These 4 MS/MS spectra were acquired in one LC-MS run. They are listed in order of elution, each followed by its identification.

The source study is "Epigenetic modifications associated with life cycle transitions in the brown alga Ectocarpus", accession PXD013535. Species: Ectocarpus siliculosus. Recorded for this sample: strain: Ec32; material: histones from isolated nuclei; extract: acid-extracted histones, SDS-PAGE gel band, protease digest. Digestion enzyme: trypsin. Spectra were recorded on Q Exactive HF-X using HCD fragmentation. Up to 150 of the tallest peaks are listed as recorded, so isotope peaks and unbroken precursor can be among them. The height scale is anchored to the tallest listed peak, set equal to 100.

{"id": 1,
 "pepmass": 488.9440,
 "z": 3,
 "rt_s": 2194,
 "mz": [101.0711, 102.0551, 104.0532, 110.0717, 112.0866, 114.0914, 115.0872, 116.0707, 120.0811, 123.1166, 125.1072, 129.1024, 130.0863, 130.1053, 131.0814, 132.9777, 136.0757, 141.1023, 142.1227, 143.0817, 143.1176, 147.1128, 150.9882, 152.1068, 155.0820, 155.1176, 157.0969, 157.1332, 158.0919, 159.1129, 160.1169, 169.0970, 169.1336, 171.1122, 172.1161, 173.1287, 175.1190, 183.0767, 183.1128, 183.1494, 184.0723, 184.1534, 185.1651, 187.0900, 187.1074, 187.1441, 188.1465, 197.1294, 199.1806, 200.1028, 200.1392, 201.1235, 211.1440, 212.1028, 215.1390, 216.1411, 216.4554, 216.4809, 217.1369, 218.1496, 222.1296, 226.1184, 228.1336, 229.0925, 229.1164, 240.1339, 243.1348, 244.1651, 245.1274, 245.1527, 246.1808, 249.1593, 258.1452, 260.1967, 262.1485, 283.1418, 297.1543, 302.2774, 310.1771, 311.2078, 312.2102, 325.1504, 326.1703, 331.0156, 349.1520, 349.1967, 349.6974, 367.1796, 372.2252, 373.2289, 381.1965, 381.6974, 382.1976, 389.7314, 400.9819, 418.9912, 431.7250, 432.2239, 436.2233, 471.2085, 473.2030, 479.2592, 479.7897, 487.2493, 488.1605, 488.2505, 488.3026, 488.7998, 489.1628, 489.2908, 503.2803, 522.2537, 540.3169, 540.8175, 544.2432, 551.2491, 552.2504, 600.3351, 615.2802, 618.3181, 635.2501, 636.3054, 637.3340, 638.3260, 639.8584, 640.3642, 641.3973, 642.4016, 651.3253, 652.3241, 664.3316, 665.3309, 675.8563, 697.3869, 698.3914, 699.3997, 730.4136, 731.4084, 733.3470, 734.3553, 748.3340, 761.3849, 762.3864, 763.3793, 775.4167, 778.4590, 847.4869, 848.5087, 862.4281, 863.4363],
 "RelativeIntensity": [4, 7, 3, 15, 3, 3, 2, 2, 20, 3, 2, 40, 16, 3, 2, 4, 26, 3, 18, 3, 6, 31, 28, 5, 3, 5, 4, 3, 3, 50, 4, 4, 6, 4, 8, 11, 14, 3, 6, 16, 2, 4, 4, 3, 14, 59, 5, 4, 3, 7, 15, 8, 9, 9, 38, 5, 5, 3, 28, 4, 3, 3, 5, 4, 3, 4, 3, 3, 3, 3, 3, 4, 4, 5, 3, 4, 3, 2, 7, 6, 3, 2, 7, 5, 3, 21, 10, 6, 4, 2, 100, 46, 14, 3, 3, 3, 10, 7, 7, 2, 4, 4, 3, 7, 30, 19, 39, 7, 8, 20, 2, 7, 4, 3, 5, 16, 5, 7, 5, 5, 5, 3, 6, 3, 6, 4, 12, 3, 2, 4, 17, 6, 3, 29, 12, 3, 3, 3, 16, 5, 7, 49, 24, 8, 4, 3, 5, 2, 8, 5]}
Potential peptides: {"SVAQTSLHPANVIK": "99%"}
Precursor error: +0.4 ppm
Protein: Mitochondrial carrier protein PET8 (Esi_0000_0386, D8LBD1)
Observed mass: 1463.810 Da
Assigned peaks: 101.0711 [immonium Q], 110.0717 [immonium H], 129.1024 [y1-H2O], 130.0863 [y1-NH3], 130.1053 [y1-H2O iso1], 147.1128 [y1], 159.1129 [a2], 160.1169 [a2 iso1], 169.0970 [b2-H2O], 187.1074 [b2], 240.1339 [b3-H2O], 258.1452 [b3], 260.1967 [y2], 389.7314 [y7²⁺], 487.2493 [b5], 540.3169 [y10²⁺], 540.8175 [y10²⁺ iso1], 639.8584 [y12²⁺], 640.3642 [y12²⁺ iso1], 641.3973 [y6], 642.4016 [y6 iso1], 778.4590 [y7]
Another precursor seems to contribute: ITPLDM(ox)AAK, 2+, precursor 488.26. Ions: 215.1390 [b2], 218.1496 [y2], 436.2233 [y4], 551.2491 [y5], 664.3316 [y6], 761.3849 [y7], 862.4281 [y8]

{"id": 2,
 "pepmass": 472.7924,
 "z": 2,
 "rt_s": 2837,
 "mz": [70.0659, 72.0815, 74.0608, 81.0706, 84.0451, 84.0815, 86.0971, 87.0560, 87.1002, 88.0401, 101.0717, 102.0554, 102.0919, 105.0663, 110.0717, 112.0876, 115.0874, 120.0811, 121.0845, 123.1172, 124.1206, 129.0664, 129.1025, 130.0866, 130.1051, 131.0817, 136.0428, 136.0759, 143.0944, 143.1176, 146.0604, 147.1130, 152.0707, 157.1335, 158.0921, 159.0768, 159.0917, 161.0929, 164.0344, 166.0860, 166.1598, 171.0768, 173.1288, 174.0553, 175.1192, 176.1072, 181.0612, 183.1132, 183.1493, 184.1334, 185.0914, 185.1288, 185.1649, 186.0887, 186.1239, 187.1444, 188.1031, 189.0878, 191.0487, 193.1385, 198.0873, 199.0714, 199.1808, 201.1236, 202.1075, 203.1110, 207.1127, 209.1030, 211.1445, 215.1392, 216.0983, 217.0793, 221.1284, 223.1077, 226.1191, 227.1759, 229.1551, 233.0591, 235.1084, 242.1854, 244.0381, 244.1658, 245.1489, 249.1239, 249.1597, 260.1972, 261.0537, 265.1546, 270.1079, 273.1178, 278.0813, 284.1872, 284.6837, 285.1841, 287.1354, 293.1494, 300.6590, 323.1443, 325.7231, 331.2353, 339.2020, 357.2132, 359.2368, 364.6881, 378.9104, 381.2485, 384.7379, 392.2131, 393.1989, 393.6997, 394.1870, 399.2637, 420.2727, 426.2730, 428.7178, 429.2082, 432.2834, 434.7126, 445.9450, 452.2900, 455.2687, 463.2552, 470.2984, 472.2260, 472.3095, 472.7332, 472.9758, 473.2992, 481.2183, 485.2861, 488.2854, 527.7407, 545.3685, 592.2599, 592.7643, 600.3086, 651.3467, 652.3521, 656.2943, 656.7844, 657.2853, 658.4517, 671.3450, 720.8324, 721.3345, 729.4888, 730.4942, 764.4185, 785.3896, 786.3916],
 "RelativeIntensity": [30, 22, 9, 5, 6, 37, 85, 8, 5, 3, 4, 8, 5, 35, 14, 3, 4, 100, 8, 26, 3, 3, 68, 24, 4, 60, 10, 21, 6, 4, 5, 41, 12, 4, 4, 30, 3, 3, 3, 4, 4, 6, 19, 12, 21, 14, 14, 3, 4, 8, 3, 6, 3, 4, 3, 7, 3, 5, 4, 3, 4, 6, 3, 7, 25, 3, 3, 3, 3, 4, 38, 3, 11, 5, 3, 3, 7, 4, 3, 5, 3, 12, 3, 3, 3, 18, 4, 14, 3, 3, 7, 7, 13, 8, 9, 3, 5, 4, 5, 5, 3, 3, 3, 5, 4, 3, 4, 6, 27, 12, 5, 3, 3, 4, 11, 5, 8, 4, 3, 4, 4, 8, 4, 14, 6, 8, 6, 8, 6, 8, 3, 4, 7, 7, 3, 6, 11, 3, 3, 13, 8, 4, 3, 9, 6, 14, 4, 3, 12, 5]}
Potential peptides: {"SQALLTAIK": "99%"}
Precursor error: +0.0 ppm
Protein: Bcs1 aaa-type ATPase, putative (Esi_0002_0193, D7FQ69)
Observed mass: 943.570 Da
Assigned peaks: 74.0608 [immonium T], 84.0451 [immonium Q-NH3], 84.0815 [immonium K-NH3], 86.0971 [immonium L/I], 87.1002 [immonium L/I iso1], 101.0717 [immonium Q], 129.1025 [y1-H2O], 130.0866 [y1-NH3], 130.1051 [y1-H2O iso1], 147.1130 [y1], 188.1031 [a2], 198.0873 [b2-H2O], 199.0714 [b2-NH3], 216.0983 [b2], 242.1854 [y2-H2O], 260.1972 [y2], 270.1079 [b3-NH3], 287.1354 [b3], 331.2353 [y3], 399.2637 [internal ALLT], 420.2727 [y8-H2O²⁺], 426.2730 [internal QALL], 432.2834 [y4], 545.3685 [y5], 658.4517 [y6], 729.4888 [y7], 730.4942 [y7 iso1]

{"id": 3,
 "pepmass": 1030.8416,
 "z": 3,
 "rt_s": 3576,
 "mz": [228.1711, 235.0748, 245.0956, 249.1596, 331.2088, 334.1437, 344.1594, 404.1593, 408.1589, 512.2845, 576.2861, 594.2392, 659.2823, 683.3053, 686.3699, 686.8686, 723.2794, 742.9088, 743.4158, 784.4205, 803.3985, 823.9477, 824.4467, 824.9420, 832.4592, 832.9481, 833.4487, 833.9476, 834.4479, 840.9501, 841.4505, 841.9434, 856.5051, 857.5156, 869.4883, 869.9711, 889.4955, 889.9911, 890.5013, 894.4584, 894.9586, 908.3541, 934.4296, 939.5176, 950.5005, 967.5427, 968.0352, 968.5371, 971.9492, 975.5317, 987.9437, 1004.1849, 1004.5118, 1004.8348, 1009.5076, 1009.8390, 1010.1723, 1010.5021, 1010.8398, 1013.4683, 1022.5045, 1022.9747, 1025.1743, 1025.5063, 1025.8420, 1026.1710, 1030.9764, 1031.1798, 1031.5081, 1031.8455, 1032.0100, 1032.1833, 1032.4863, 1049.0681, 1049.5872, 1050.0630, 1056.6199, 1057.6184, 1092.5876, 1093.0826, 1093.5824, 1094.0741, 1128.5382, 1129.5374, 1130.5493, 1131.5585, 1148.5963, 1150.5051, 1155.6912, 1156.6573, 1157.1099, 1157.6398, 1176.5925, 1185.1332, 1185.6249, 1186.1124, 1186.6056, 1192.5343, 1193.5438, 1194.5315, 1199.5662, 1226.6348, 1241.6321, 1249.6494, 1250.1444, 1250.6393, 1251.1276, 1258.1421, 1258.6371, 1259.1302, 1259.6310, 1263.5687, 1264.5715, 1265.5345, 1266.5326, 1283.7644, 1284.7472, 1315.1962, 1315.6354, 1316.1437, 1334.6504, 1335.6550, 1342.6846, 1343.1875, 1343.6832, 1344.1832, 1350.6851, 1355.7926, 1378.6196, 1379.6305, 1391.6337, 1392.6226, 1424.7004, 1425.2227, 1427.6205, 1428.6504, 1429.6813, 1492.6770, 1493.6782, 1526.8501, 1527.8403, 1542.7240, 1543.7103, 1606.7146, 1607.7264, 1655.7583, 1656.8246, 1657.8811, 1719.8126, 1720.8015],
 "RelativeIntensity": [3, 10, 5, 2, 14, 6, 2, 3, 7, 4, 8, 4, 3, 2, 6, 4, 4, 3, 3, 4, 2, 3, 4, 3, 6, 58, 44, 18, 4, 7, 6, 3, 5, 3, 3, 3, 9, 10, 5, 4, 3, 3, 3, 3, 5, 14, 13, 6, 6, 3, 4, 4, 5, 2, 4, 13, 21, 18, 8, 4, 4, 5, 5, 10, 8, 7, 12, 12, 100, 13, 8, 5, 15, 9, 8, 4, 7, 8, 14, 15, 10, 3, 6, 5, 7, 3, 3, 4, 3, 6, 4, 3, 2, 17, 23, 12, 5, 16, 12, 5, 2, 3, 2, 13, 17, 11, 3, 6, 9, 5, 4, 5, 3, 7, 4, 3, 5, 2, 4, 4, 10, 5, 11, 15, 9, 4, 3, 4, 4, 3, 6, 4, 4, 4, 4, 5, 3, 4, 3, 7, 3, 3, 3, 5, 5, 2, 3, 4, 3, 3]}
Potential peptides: {"SM(ox)VKNPETNLKLINTGAAPEYM(ox)AYQFK": "90%"}
Precursor error: -5.6 ppm
Protein: Glyceraldehyde-3-phosphate dehydrogenase (GAP, D7FSU9)
Observed mass: 3089.503 Da
Assigned peaks: 235.0748 [b2], 334.1437 [b3], 512.2845 [b5-CH4SO], 576.2861 [b5], 686.3699 [b12²⁺], 686.8686 [b12²⁺ iso1], 742.9088 [b13²⁺], 743.4158 [b13²⁺ iso1], 869.9711 [b16-H2O²⁺], 1009.5076 [precursor-CH4SO³⁺], 1009.8390 [precursor-CH4SO³⁺ iso1], 1010.1723 [precursor-CH4SO³⁺ iso2], 1010.5021 [precursor-CH4SO³⁺ iso3], 1025.1743 [precursor-NH3³⁺], 1025.5063 [precursor-NH3³⁺ iso1], 1025.8420 [precursor-NH3³⁺ iso2], 1026.1710 [precursor-NH3³⁺ iso3], 1128.5382 [y9-CH4SO], 1129.5374 [y9-CH4SO iso1], 1130.5493 [b10], 1131.5585 [b10 iso1], 1192.5343 [y9], 1193.5438 [y9 iso1], 1199.5662 [y10-CH4SO], 1258.1421 [y22²⁺], 1258.6371 [y22²⁺ iso1], 1259.1302 [y22²⁺ iso2], 1259.6310 [y22²⁺ iso3], 1263.5687 [y10], 1264.5715 [y10 iso1], 1391.6337 [y12], 1492.6770 [y13], 1493.6782 [y13 iso1], 1542.7240 [y14-CH4SO], 1606.7146 [y14], 1607.7264 [y14 iso1], 1719.8126 [y15], 1720.8015 [y15 iso1]

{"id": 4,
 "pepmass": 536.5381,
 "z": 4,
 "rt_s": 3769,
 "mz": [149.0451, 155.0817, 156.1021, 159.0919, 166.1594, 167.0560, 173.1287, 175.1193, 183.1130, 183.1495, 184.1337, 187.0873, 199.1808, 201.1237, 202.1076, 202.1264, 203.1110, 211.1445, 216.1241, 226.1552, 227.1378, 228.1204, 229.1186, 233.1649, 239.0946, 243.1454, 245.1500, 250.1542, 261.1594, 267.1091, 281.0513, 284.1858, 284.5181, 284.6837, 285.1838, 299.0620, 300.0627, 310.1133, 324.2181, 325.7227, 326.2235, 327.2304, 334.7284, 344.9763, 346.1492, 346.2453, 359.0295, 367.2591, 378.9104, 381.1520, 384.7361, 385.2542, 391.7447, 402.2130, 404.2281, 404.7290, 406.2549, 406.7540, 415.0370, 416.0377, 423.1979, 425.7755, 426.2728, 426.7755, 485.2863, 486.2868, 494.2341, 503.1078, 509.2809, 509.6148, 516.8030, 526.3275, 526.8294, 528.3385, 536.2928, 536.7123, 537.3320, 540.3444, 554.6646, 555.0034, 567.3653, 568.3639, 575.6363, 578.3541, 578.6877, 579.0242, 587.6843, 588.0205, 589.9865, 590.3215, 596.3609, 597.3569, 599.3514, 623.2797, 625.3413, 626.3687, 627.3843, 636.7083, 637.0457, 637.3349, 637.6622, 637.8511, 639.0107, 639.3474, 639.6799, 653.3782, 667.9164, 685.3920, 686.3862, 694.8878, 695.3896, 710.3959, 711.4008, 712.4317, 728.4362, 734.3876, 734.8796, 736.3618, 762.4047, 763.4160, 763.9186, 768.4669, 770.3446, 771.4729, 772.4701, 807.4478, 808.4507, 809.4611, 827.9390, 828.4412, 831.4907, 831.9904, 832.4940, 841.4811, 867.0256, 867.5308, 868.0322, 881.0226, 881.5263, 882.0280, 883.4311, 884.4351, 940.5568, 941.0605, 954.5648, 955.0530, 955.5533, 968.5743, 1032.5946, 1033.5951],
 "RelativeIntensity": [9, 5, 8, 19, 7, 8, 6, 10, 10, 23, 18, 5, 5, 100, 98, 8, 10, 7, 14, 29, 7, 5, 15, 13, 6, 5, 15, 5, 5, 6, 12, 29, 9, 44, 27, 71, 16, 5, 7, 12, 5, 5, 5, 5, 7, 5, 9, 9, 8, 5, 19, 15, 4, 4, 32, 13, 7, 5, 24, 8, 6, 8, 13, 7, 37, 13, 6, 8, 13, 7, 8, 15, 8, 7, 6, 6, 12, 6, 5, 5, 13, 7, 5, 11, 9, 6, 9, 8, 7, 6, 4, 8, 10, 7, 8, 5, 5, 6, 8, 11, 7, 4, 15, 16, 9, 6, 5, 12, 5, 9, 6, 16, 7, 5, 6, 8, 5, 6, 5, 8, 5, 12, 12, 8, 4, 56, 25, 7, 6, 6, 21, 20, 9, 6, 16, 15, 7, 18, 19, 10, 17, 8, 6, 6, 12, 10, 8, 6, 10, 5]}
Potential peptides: {"DLFLEHNELPKPGGPNPLR": "99%"}
Precursor error: +0.5 ppm
Protein: FAD linked oxidase domain-containing protein (Esi_0523_0007, D7G3R7)
Observed mass: 2142.123 Da
Assigned peaks: 175.1193 [y1], 201.1237 [a2], 202.1264 [a2 iso1], 229.1186 [b2], 250.1542 [y4²⁺], 381.1520 [internal EHN], 385.2542 [y3], 404.2281 [y8²⁺], 404.7290 [y8²⁺ iso1], 423.1979 [internal PGGPN], 494.2341 [internal LEHN], 509.2809 [y14³⁺], 509.6148 [y14³⁺ iso1], 516.8030 [y10²⁺], 589.9865 [y16³⁺], 590.3215 [y16³⁺ iso1], 639.0107 [y17³⁺], 639.3474 [y17³⁺ iso1], 639.6799 [y17³⁺ iso2], 653.3782 [y6], 694.8878 [y13²⁺], 695.3896 [y13²⁺ iso1], 710.3959 [y7], 711.4008 [y7 iso1], 763.4160 [y14²⁺], 763.9186 [y14²⁺ iso1], 807.4478 [y8], 808.4507 [y8 iso1], 809.4611 [y8 iso2], 827.9390 [y15²⁺], 828.4412 [y15²⁺ iso1], 1032.5946 [y10], 1033.5951 [y10 iso1]